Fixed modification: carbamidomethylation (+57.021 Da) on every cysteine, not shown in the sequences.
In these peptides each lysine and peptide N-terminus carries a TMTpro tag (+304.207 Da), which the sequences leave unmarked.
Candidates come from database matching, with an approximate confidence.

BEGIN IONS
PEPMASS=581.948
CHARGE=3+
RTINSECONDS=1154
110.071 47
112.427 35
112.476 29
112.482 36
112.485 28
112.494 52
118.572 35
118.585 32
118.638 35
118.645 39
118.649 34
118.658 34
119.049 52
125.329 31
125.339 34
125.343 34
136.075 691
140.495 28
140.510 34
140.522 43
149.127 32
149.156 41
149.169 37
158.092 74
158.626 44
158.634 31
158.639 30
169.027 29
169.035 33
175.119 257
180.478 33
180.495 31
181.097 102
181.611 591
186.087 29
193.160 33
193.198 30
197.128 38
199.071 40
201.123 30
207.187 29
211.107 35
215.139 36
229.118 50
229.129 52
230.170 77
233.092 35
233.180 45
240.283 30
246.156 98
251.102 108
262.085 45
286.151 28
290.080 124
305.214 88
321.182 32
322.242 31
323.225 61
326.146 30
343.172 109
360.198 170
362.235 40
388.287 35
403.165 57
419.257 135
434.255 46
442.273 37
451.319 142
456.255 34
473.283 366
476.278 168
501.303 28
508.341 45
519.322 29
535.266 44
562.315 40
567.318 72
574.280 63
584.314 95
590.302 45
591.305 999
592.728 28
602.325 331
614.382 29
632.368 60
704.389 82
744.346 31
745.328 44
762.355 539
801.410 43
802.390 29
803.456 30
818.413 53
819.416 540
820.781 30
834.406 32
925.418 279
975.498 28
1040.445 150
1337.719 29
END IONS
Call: NGDIDYCELNAR
Probability correct: 0.99
Formula: C66[13C]7H115N19[15N]2O26S; Source protein: Neurexin-1 (NRXN1, Q9ULB1); Protein positions: 885-896; Residues the ladder does not order: none
Explained peaks: 136.075 = imm Y, 158.092 = y1-NH3, 175.119 = y1, 186.087 = NA internal, 201.123 = DI-CO internal, 229.118 = DI internal, 229.129 = y2-NH3, 246.156 = y2, 262.085 = CE-CO internal, 290.080 = CE internal, 305.214 = intact tag, 343.172 = y3-NH3, 360.198 = y3, 403.165 = CEL internal, 419.257 = b1, 456.255 = y4-NH3, 473.283 = y4, 476.278 = b2, 574.280 = b3-NH3, 584.314 = y5-H2O, 591.305 = b3, 602.325 = y5, 704.389 = b4, 744.346 = y6-H2O, 745.328 = y6-NH3, 762.355 = y6, 801.410 = b5-H2O, 802.390 = b5-NH3, 819.416 = b5, 925.418 = y7, 1040.445 = y8

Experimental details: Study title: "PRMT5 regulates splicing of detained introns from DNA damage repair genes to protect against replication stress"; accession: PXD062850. The sample was sourced from Homo sapiens. Sample details: material: Merkel cell carcinoma cells. Digested with trypsin. Precursors were fragmented using HCD; instrument: Orbitrap Eclipse.